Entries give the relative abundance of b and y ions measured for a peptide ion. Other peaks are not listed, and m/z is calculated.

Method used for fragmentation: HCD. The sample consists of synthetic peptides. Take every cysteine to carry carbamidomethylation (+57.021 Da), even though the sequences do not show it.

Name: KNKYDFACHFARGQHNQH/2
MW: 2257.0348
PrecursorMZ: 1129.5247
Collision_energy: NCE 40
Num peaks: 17
156.0768 100 y_1+
243.1452 65 b_2+
284.1353 9 y_2+
371.2401 21 b_3+
398.1783 47 y_3+
534.3035 12 b_4+
535.2372 23 y_4+
649.3304 29 b_5+
720.3172 20 y_6+
796.3988 11 b_6+
876.4183 13 y_7+
930.9392 7 b_15++
947.4554 29 y_8+
987.9606 8 b_16++
1027.4666 12 b_8+
1094.5238 37 y_9+
1231.5828 27 y_10+

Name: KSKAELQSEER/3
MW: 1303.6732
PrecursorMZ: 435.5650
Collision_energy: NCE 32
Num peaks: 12
175.1190 21 y_1+
216.1343 11 b_2+
304.1616 36 y_2+
433.2041 19 y_3+
520.2361 100 y_4+
544.3090 9 b_5+
588.7964 11 y_10++
648.2947 39 y_5+
657.3930 9 b_6+
761.3788 13 y_6+
890.4214 10 y_7+
961.4585 14 y_8+

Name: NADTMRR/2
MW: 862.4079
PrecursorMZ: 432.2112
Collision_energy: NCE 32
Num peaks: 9
175.1190 44 y_1+
186.0873 17 b_2+
282.1577 100 y_4++
339.6712 11 y_5++
375.1898 22 y_6++
462.2606 3 y_3+
563.3082 14 y_4+
678.3351 11 y_5+
689.3035 3 b_6+

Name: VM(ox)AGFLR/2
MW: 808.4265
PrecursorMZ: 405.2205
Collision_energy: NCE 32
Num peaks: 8
175.1190 18 y_1+
247.1111 11 b_2+
288.2030 6 y_2+
355.6863 3 y_6++
435.2714 5 y_3+
492.2929 30 y_4+
563.3300 100 y_5+
710.3654 15 y_6+

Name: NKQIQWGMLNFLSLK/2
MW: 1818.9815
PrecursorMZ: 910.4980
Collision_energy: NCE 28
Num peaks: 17
147.1128 26 y_1+
243.1452 59 b_2+
347.2289 48 y_3+
371.2037 67 b_3+
460.3130 15 y_4+
484.2878 47 b_4+
612.3464 22 b_5+
680.8452 22 b_11++
721.4243 33 y_6+
798.4257 47 b_6+
853.4766 40 y_14++
1022.5703 85 y_9+
1208.6497 100 y_10+
1336.7083 74 y_11+
1449.7922 64 y_12+
1560.7992 15 b_13+
1577.8508 36 y_13+

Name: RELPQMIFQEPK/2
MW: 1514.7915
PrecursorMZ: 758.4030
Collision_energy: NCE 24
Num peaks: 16
147.1128 3 y_1+
244.1656 98 y_2+
373.2082 3 y_3+
399.2350 5 b_3+
434.7391 3 b_7++
501.2667 4 y_4+
508.2733 3 b_8++
624.3464 3 b_5+
636.8239 5 b_10++
648.3351 14 y_5+
755.3868 5 b_6+
868.4709 27 b_7+
1015.5394 13 b_8+
1117.5710 4 y_9+
1143.5979 20 b_9+
1272.6405 100 b_10+

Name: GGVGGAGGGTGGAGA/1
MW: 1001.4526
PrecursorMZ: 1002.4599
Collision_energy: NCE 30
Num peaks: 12
399.1987 30 b_6+
490.2256 41 y_7+
513.2416 39 b_8+
547.2471 36 y_8+
604.2686 100 y_9+
671.3107 48 b_10+
675.3057 49 y_10+
728.3322 33 b_11+
789.3486 72 y_12+
856.3907 51 b_13+
888.4170 30 y_13+
913.4122 30 b_14+

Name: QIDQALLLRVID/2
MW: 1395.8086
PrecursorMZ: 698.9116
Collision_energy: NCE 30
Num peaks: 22
134.0448 2 y_1+
242.1499 29 b_2+
247.1288 10 y_2+
346.1973 2 y_3+
357.1768 57 b_3+
485.2354 6 b_4+
502.2984 44 y_4+
526.3166 10 b_9++
556.2725 12 b_5+
575.8508 23 b_10++
615.3824 57 y_5+
632.3928 4 b_11++
669.3566 6 b_6+
728.4665 84 y_6+
782.4407 4 b_7+
841.5505 87 y_7+
912.5877 63 y_8+
1040.6462 58 y_9+
1051.6259 5 b_9+
1150.6942 7 b_10+
1155.6732 100 y_10+
1268.7573 7 y_11+

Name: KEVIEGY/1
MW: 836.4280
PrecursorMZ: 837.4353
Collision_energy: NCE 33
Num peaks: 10
182.0812 19 y_1+
239.1026 9 y_2+
258.1448 49 b_2+
357.2133 100 b_3+
368.1452 15 y_3+
470.2973 67 b_4+
481.2293 10 y_4+
580.2977 4 y_5+
599.3399 47 b_5+
656.3614 15 b_6+